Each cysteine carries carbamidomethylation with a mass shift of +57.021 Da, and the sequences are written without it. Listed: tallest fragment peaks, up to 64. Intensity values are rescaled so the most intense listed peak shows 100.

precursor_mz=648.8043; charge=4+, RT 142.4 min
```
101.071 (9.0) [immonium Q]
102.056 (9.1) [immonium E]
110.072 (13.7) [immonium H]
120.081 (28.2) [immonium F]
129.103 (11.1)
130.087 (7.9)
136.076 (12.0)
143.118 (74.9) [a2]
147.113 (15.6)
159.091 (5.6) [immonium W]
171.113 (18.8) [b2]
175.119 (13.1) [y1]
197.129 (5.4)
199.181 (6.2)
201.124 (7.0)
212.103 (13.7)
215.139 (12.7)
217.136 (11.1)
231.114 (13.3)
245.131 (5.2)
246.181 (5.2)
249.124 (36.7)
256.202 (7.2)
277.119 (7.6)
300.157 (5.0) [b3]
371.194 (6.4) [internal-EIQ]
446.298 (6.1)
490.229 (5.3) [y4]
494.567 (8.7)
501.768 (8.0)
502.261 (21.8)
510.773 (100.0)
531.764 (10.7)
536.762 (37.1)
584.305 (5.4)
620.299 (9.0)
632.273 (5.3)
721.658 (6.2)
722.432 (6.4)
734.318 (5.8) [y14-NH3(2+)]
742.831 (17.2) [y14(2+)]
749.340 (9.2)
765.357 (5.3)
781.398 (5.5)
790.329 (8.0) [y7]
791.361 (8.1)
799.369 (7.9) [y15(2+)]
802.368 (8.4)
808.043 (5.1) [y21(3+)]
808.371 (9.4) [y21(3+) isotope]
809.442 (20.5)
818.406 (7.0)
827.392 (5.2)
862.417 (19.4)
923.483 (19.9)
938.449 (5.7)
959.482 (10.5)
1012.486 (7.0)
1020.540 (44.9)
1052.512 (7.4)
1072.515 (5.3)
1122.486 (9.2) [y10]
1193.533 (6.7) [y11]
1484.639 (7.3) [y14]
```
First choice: GIEIQWMHIPGHAGFQGNEEADR, probability 90%
Modified residues: none
Precursor error: -3.6 ppm
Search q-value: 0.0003
Observed mass: 2591.188 Da
Order taken from the database: G1-I2, I4-H8, P10-H12, G14-Q16, G17-E19, E20-D22

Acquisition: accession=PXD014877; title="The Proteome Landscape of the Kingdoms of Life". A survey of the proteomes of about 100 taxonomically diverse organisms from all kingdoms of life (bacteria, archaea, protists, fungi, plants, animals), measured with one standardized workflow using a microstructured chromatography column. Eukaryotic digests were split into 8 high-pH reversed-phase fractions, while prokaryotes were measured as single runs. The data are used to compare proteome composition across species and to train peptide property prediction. Conditions of this sample: organism: Gallus gallus; fraction: high-pH fraction 7. Proteins were proteolysed with trypsin. Tandem mass spectra were obtained on Q Exactive by means of HCD fragmentation.